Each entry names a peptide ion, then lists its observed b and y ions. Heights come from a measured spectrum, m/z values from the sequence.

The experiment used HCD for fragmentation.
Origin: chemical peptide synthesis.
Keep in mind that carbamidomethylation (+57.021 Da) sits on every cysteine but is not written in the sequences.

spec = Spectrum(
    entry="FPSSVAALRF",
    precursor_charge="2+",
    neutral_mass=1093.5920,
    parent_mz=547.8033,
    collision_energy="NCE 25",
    Mz=np.array([166.086, 245.128, 322.187, 332.160, 338.711, 419.193, 425.743, 435.271, 465.264, 474.269, 506.309, 518.261, 577.346, 589.298, 660.335, 676.414, 763.446, 773.419, 850.478, 929.520, 947.531]),
    RelativeIntensity=np.array([2, 19, 3, 7, 1, 4, 1, 4, 15, 100, 10, 6, 29, 2, 1, 8, 9, 1, 28, 1, 5]),
    assignment=["y1", "b2", "y2", "b3", "y6 2+", "b4", "y8 2+", "y3", "b9 2+", "y9 2+", "y4", "b5", "y5", "b6", "b7", "y6", "y7", "b8", "y8", "b9", "y9"]
)

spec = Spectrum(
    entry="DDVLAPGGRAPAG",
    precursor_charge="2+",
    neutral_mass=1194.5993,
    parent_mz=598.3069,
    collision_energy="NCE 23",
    Mz=np.array([147.076, 231.061, 244.129, 315.166, 330.130, 341.685, 377.204, 433.746, 443.214, 471.267, 483.280, 514.251, 525.272, 528.289, 560.791, 585.310, 611.304, 668.325, 682.363, 725.346, 753.400, 866.484, 881.448, 952.485, 965.553]),
    RelativeIntensity=np.array([1, 2, 2, 1, 26, 10, 3, 1, 24, 1, 1, 33, 1, 1, 1, 2, 1, 1, 100, 1, 19, 5, 1, 1, 1]),
    assignment=["y2", "b2", "y3", "y4", "b3", "y8 2+", "y9 2+", "y10 2+", "b4", "y5", "y11 2+", "b5", "b11 2+", "y6", "b12 2+", "y7", "b6", "b7", "y8", "b8", "y9", "y10", "b9", "b10", "y11"]
)

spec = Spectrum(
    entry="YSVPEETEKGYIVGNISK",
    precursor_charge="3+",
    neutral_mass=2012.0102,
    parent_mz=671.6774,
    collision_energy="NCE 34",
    Mz=np.array([147.113, 234.145, 251.103, 347.229, 461.272, 518.293, 617.362, 654.862, 719.383, 730.446, 783.904, 832.430, 881.965, 893.509, 925.481, 935.399, 950.531, 1078.625, 1207.668, 1308.716, 1437.758, 1566.801]),
    RelativeIntensity=np.array([30, 36, 45, 14, 8, 37, 33, 7, 18, 16, 13, 100, 8, 11, 3, 4, 40, 18, 5, 9, 5, 3]),
    assignment=["y1", "y2", "b2", "y3", "y4", "y5", "y6", "y12 2+", "y13 2+", "y7", "y14 2+", "y15 2+", "y16 2+", "y8", "y17 2+", "b8", "y9", "y10", "y11", "y12", "y13", "y14"]
)